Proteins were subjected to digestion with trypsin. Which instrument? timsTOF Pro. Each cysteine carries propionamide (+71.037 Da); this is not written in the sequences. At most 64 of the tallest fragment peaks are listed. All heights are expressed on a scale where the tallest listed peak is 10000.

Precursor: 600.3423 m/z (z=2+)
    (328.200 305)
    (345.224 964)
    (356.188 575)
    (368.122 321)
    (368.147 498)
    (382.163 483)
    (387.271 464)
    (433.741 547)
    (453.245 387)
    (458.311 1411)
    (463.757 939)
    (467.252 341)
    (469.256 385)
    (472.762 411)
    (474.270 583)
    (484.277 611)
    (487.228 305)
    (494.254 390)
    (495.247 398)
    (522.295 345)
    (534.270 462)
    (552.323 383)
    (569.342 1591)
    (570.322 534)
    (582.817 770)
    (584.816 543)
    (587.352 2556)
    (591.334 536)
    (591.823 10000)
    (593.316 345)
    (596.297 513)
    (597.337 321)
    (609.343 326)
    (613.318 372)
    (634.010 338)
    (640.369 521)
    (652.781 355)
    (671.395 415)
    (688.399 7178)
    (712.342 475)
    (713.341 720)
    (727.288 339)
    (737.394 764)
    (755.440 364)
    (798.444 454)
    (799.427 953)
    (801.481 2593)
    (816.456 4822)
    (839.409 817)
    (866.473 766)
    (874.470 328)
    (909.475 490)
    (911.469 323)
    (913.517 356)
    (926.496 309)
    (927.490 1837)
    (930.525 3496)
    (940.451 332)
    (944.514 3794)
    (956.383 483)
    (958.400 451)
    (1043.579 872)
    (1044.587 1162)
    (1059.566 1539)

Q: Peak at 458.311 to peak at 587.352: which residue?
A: That is a gap of 129.041, so it matches glutamate (E) (residue mass 129.043).

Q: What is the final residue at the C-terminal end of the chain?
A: That is arginine (R).

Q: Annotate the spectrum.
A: 387.271 y3; 458.311 y4; 587.352 y5; 688.399 y6; 816.456 y7; 944.514 y8; 472.762 y8(2+); 1043.579 y9; 522.295 y9(2+); 926.496 b9; 569.342 y5-H2O; 570.322 y5-NH3; 798.444 y7-H2O; 799.427 y7-NH3; 927.490 y8-NH3; 463.757 y8-H2O(2+); 596.297 b6-NH3; 909.475 b9-NH3; 591.334 precursor-H2O(2+); 591.823 precursor-NH3(2+)

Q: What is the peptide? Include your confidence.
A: GVVQQTEALVR - 0.99

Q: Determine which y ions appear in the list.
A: y3, y4, y5, y6, y7, y8 and y9.